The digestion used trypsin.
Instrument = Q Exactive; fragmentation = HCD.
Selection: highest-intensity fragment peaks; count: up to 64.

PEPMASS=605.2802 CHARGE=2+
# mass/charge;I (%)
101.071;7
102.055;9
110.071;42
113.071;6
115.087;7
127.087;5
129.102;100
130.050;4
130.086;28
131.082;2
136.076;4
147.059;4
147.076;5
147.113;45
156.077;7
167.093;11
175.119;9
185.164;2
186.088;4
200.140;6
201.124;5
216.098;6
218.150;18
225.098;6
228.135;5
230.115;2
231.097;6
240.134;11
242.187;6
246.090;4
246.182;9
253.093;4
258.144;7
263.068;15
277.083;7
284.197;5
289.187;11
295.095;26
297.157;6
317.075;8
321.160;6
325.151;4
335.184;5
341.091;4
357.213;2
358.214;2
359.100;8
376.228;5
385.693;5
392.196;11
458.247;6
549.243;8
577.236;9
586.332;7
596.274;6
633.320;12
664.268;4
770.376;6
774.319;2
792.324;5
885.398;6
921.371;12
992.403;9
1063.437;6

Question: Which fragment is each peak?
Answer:
147.113 → y1+
218.150 → y2+
289.187 → y3+
633.320 → y6+
770.376 → y7+
385.693 → y7++
885.398 → y8+
325.151 → b3+
577.236 → b5+
664.268 → b6+
792.324 → b7+
921.371 → b8+
992.403 → b9+
1063.437 → b10+
129.102 → y1-H2O+
130.086 → y1-NH3+
200.140 → y2-H2O+
201.124 → y2-NH3+
774.319 → b7-H2O+
297.157 → a3+
549.243 → a5+
596.274 → parent-H2O++
101.071 → imm. Q
102.055 → imm. E
110.071 → imm. H

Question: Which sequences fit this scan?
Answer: (-17.03)-QNVDHSQEAAK
Conf.: very strong

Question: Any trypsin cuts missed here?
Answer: Missed sites: 0.

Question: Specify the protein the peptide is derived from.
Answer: Sulfhydryl oxidase 1 (QSOX1, O00391), residues 421 to 431.